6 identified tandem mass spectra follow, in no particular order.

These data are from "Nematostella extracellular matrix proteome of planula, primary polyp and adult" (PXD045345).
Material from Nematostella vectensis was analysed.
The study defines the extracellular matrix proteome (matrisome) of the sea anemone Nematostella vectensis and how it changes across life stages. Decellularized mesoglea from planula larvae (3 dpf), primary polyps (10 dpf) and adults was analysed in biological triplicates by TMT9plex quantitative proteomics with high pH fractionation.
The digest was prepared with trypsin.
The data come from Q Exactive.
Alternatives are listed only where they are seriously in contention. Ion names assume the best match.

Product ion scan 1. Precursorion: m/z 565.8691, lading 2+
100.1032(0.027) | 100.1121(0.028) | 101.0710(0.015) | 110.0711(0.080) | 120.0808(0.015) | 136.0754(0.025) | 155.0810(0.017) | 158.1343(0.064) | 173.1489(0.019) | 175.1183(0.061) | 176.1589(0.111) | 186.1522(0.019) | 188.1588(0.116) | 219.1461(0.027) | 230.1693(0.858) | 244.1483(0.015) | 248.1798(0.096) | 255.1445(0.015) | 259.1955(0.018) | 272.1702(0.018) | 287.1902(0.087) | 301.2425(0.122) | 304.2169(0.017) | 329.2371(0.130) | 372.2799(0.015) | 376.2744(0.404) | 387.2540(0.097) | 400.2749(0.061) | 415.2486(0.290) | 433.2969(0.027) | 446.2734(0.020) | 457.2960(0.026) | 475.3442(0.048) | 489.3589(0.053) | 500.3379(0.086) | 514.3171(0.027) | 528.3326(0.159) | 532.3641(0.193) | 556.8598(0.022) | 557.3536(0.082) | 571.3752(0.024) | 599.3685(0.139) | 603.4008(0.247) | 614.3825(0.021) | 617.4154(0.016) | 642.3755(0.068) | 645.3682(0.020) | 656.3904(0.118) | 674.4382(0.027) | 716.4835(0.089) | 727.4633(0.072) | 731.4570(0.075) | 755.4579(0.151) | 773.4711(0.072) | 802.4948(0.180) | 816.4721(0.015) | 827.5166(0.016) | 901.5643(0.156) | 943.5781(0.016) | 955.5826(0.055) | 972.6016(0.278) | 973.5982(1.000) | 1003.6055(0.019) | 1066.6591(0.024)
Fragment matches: 376.2744 y1; 475.3442 y2; 532.3641 y3; 603.4008 y4; 716.4835 y5; 287.1902 b1; 415.2486 b2; 528.3326 b3; 599.3685 b4; 656.3904 b5; 755.4579 b6; 827.5166 y6-NH3; 259.1955 a1; 387.2540 a2; 500.3379 a3; 571.3752 a4; 727.4633 a6; 556.8598 parent-H2O(2+); 557.3536 parent-NH3(2+); 101.0710 immonium Q; 230.1693 whole tag
What it could be: {"(+229.16)-GQIAGVK(+229.16)": "99%"}

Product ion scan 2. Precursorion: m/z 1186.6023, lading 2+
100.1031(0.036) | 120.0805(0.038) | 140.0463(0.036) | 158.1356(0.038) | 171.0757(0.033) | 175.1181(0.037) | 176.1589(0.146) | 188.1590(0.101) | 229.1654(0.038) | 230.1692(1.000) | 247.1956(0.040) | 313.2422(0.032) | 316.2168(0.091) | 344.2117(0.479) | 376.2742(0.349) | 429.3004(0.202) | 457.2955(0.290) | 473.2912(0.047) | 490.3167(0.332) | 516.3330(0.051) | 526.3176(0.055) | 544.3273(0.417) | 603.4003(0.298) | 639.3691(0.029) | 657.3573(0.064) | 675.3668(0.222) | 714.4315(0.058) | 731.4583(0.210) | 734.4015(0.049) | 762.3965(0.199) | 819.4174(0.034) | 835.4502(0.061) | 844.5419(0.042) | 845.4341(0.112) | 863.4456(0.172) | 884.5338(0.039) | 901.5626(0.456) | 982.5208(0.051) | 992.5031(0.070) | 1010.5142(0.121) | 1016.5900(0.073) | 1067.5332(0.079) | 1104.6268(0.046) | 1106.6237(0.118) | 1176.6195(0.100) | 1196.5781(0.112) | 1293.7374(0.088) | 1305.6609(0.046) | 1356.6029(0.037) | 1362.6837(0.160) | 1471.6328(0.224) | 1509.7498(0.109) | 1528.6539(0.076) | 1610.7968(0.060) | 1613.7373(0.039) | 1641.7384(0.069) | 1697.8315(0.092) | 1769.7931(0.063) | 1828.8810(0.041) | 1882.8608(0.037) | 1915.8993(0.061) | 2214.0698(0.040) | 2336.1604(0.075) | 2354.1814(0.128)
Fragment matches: 376.2742 y1; 490.3167 y2; 603.4003 y3; 731.4583 y4; 844.5419 y5; 901.5626 y6; 1016.5900 y7; 1176.6195 y8; 1305.6609 y9; 1362.6837 y10; 1509.7498 y11; 1610.7968 y12; 1697.8315 y13; 1828.8810 y14; 1915.8993 y15; 344.2117 b1; 457.2955 b2; 544.3273 b3; 675.3668 b4; 762.3965 b5; 863.4456 b6; 1010.5142 b7; 1067.5332 b8; 1196.5781 b9; 1356.6029 b10; 1471.6328 b11; 1528.6539 b12; 1641.7384 b13; 1769.7931 b14; 473.2912 y2-NH3; 714.4315 y4-NH3; 884.5338 y6-NH3; 526.3176 b3-H2O; 657.3573 b4-H2O; 845.4341 b6-H2O; 992.5031 b7-H2O; 316.2168 a1; 429.3004 a2; 516.3330 a3; 734.4015 a5; 835.4502 a6; 982.5208 a7; 1613.7373 a13; 120.0805 immonium F; 230.1692 whole tag
What it could be: {"(+229.16)-NLSMSTFGEC(+57.02)DGLQLNK(+229.16)": "99%"}

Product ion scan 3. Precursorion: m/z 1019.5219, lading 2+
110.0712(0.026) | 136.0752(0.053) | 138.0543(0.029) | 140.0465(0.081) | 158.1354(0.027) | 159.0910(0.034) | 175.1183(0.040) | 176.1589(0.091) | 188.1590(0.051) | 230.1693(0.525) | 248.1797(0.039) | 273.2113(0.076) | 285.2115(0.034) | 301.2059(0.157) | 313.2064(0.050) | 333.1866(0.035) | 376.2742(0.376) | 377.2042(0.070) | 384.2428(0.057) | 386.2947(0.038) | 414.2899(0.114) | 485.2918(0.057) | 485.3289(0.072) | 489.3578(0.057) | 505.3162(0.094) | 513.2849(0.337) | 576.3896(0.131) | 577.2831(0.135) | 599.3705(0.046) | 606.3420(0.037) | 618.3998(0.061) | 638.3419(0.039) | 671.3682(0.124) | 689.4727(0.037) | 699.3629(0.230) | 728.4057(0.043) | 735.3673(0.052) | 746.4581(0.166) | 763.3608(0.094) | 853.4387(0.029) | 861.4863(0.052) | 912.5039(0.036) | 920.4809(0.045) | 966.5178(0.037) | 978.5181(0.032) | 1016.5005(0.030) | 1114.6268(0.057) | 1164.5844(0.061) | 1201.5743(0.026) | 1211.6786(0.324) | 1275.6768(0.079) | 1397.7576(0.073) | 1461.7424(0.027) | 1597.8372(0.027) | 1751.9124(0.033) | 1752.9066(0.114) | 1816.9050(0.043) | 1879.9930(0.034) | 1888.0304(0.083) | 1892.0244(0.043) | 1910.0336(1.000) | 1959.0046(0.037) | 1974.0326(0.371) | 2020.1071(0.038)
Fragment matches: 376.2742 y1; 505.3162 y2; 618.3998 y3; 746.4581 y4; 861.4863 y5; 1275.6768 y9; 638.3419 y9(2+); 1461.7424 y10; 377.2042 b1; 577.2831 b3; 763.3608 b4; 1114.6268 y8-CH4SO; 1211.6786 y9-CH4SO; 606.3420 y9-CH4SO(2+); 1397.7576 y10-CH4SO; 1597.8372 y12-CH4SO; 384.2428 b2-CH4SO; 513.2849 b3-CH4SO; 699.3629 b4-CH4SO; 853.4387 b6-CH4SO; 966.5178 b7-CH4SO; 735.3673 a4; 159.0910 immonium W; 230.1693 whole tag
What it could be: {"(+229.16)-M(+15.99)AEWPGLM(+15.99)DQLEK(+229.16)": "99%"}

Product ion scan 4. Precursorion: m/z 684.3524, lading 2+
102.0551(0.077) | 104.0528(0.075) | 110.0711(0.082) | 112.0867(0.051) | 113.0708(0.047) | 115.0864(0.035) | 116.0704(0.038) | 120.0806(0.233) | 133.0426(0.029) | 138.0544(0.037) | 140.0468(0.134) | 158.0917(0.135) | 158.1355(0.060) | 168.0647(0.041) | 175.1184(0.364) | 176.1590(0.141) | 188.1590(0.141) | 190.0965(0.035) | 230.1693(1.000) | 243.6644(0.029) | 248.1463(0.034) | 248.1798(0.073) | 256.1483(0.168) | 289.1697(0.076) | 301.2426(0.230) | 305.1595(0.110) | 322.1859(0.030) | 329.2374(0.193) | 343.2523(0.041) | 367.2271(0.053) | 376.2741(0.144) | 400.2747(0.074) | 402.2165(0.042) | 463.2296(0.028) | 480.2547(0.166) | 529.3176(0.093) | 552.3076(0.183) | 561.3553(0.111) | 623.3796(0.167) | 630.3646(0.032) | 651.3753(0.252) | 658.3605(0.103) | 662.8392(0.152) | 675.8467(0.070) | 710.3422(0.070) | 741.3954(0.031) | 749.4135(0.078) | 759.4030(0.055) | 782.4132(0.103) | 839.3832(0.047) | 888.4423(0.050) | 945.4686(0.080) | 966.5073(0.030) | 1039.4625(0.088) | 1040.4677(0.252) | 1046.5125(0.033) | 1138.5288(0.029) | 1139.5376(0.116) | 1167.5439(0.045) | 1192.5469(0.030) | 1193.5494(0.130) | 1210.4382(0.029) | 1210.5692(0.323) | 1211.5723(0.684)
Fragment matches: 175.1184 y1; 322.1859 y2; 480.2547 y4; 710.3422 y6; 839.3832 y7; 1039.4625 y9; 329.2374 b1; 400.2747 b2; 529.3176 b3; 658.3605 b4; 759.4030 b5; 888.4423 b6; 945.4686 b7; 1046.5125 b8; 158.0917 y1-NH3; 305.1595 y2-NH3; 463.2296 y4-NH3; 741.3954 b5-H2O; 301.2426 a1; 630.3646 a4; 675.8467 parent-NH3(2+); 102.0551 immonium E; 112.0867 immonium R-NH3; 120.0806 immonium F; 230.1693 whole tag
What it could be: {"(+229.16)-VAEETEGTFR": "99%"}

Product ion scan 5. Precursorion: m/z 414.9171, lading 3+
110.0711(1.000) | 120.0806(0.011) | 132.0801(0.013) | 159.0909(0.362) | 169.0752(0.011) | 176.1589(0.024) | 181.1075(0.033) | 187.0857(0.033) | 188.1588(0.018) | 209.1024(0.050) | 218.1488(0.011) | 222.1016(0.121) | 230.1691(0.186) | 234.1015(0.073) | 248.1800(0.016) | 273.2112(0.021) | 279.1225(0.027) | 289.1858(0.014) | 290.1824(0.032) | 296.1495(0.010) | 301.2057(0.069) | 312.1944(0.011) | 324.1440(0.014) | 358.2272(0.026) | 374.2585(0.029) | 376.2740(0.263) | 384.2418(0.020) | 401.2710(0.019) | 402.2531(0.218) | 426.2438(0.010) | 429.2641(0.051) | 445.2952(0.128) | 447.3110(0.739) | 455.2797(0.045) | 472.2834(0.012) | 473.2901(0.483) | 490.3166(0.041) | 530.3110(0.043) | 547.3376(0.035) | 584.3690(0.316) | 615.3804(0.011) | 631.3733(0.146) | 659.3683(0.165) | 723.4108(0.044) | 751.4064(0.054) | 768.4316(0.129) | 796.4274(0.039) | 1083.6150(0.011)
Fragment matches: 376.2740 y1; 447.3110 y2; 584.3690 y3; 301.2057 b1; 402.2531 b2; 473.2901 b3; 659.3683 b4; 796.4274 b5; 384.2418 b2-H2O; 455.2797 b3-H2O; 273.2112 a1; 374.2585 a2; 445.2952 a3; 631.3733 a4; 768.4316 a5; 181.1075 HA-CO internal; 209.1024 HA internal; 296.1495 WH-CO internal; 324.1440 WH internal; 110.0711 immonium H; 159.0909 immonium W; 230.1691 whole tag
What it could be: {"(+229.16)-ATAWHAK(+229.16)": "99%"}

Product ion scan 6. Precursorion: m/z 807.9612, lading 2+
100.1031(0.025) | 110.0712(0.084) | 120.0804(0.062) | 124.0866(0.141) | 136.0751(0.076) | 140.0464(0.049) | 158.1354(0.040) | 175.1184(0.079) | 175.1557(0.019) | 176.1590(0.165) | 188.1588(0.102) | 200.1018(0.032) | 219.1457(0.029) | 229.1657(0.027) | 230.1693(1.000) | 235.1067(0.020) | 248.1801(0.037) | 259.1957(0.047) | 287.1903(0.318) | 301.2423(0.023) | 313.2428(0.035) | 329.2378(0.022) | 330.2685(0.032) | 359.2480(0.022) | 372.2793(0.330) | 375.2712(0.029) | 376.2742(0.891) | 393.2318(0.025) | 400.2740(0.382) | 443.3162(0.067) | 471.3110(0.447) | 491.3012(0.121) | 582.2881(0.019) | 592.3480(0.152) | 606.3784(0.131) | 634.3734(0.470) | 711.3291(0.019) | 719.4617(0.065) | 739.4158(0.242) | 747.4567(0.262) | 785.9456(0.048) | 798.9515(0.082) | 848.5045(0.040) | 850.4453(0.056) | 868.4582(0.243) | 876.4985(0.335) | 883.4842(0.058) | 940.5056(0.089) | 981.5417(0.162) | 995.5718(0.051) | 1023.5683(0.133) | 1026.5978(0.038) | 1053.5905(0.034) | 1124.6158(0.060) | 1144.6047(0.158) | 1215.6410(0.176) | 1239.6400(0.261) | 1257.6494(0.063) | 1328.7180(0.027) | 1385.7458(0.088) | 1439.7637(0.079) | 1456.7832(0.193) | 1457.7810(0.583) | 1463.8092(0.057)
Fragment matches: 376.2742 y1; 491.3012 y2; 592.3480 y3; 739.4158 y4; 868.4582 y5; 981.5417 y6; 1144.6047 y7; 1215.6410 y8; 1328.7180 y9; 287.1903 b1; 400.2740 b2; 471.3110 b3; 634.3734 b4; 747.4567 b5; 876.4985 b6; 1023.5683 b7; 1124.6158 b8; 1239.6400 b9; 359.2480 y1-NH3; 850.4453 y5-H2O; 259.1957 a1; 372.2793 a2; 443.3162 a3; 606.3784 a4; 719.4617 a5; 848.5045 a6; 995.5718 a7; 798.9515 parent-H2O(2+); 235.1067 AY internal; 120.0804 immonium F; 136.0751 immonium Y; 230.1693 whole tag
What it could be: {"(+229.16)-GIAYIEFTDK(+229.16)": "99%"}